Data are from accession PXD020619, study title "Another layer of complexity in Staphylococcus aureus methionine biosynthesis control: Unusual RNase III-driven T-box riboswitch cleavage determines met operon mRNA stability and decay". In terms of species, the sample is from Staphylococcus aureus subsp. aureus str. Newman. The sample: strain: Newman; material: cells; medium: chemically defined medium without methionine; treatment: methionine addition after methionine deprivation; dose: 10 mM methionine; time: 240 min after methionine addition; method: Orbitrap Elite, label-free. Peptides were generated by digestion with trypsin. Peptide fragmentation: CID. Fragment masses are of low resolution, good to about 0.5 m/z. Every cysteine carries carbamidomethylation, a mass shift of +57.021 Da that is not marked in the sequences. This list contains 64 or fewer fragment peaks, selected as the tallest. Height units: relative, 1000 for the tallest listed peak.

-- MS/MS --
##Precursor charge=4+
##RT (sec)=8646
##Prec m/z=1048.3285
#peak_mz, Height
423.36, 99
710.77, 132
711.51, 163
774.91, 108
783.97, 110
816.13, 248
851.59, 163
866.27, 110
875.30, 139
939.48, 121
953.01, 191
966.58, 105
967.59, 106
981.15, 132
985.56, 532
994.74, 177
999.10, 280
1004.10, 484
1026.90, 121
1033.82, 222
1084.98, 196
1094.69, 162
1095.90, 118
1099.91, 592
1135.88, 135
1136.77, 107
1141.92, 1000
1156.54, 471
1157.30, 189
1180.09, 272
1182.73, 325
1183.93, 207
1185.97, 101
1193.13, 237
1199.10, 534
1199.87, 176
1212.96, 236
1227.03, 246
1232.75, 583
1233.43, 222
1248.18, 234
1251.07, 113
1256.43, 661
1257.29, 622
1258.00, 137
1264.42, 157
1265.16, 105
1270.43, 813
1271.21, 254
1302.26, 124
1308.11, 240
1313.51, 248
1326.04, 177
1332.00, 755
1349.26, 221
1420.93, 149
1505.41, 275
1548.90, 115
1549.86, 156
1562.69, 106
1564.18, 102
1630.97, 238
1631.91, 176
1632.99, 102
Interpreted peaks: y3 at 423.36 | y7 at 851.59 | y8 at 966.58 | y9 at 1094.69 | y12^2 at 711.51 | y17^2 at 985.56 | y19^2 at 1099.91 | y20^2 at 1156.54 | y22^2 at 1256.43 | y23^2 at 1313.51 | y27^2 at 1505.41 | y27^3 at 1004.10 | y28^2 at 1562.69 | y31^3 at 1141.92 | y33^3 at 1199.10 | y34^3 at 1232.75 | y35^3 at 1270.43 | b29^3 at 994.74 | b30^2 or b16-NH3 at 1548.90
Candidates: {"VVAILTGNGLKDPDTAISLLDNPIKPLPN(+0.98)DKDSIIDYIK": "20%", "VVAILTGN(+0.98)GLKDPDTAISLLDNPIKPLPNDKDSIIDYIK": "20%", "VVAILTGNGLKDPDTAISLLDN(+0.98)PIKPLPNDKDSIIDYIK": "5%"}
Positional isomers that this scan does not fully resolve.